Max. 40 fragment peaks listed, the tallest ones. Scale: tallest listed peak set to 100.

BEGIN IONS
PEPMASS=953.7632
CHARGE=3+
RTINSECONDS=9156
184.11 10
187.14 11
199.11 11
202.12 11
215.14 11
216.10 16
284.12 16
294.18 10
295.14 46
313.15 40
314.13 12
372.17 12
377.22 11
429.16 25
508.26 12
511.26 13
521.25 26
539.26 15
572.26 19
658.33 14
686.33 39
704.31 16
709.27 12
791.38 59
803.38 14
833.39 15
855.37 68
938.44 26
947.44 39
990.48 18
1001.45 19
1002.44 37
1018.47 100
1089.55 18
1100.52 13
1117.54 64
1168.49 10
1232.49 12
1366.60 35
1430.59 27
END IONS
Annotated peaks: b9 = 1018.47; y7 = 855.37; b10 = 1117.54; y7-CH4SO = 791.38; PSQ-H2O internal = 295.14; PSQ internal = 313.15; b6 = 686.33; b8 = 947.44; y8 = 1002.44; y12-CH4SO = 1366.60; y12 = 1430.59; b5-H2O = 521.25; y8-CH4SO = 938.44; PTDD internal = 429.16; y4 = 572.26; b9-NH3 = 1001.45; a9 = 990.48; a10 = 1089.55; b2 = 216.10; PAD internal = 284.12; b5 = 539.26; b7 = 833.39; a5 = 511.26; b10-NH3 = 1100.52; y4-CH4SO = 508.26; y10 = 1232.49; SHF internal = 372.17; PTD internal = 314.13; PADMM[+15.9949]F internal = 709.27; y3-CH4SO = 377.22; PT internal = 199.11; y10-CH4SO = 1168.49; y2 = 294.18
Suggested sequence: NTVSHFFNAVPSQPTDDFPADMM[+15.9949]FK - 0.55; else NTVSHFFNAVPSQPTDDFPADM[+15.9949]MFK - 0.45
Organism: Chlorobaculum tepidum | Neutral mass: 2858.268 Da

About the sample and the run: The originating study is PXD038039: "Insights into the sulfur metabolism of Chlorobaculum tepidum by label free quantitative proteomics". Sample species: Chlorobaculum tepidum TLS. Sample details: material: whole cell lysate; time: 20 hours post incubation. Digested with trypsin. Fragmentation used: HCD.